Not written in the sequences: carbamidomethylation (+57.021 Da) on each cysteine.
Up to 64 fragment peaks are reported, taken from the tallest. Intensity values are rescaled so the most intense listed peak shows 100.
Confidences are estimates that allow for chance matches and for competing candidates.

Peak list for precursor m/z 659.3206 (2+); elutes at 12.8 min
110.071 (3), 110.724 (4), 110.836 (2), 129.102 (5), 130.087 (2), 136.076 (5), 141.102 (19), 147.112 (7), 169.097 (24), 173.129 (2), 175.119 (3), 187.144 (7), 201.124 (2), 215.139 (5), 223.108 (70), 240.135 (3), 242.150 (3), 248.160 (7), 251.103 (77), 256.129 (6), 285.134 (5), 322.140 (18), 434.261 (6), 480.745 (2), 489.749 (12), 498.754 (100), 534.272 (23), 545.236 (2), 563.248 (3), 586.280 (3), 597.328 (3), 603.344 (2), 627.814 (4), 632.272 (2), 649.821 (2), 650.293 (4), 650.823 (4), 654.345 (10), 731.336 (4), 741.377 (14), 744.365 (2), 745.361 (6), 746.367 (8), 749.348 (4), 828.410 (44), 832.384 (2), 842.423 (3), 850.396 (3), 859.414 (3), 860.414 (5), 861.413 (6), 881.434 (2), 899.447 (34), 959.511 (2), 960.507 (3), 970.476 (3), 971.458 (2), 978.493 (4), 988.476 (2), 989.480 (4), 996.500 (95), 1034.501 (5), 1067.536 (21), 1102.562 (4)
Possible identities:
1) SYAPASSGYSVTK 99%
Elemental formula: C58H88N14O21
Calculated monoisotopic mass: 1316.6248 Da
Precursor error: +1.4 ppm
Share of listed intensity explained: 83%
Bond coverage: 10 of 12
Peak labels:
147.112  y_1
248.160  y_2
434.261  y_4
597.328  y_5
654.345  y_6
741.377  y_7
828.410  y_8
899.447  y_9
996.500  y_10
498.754  y_10(2+)
1067.536  y_11
534.272  y_11(2+)
251.103  b_2
322.140  b_3
129.102  y_1-H2O
130.087  y_1-NH3
881.434  y_9-H2O
978.493  y_10-H2O
489.749  y_10-H2O(2+)
223.108  a_2
141.102  internal AP-CO
169.097  internal AP
173.129  internal VT-CO
201.124  internal VT
240.135  internal APA
256.129  internal PAS
563.248  internal PASSGY
136.076  immonium Y

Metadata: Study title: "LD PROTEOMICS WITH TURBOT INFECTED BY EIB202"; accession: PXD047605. Taxonomy: Scophthalmus maximus. The sample: material: liver lipid droplets; time: 48 hours post-injection; treatment: PBS injection (control). The digesting enzyme was trypsin. MS instrument: Q Exactive HF | fragmentation: HCD.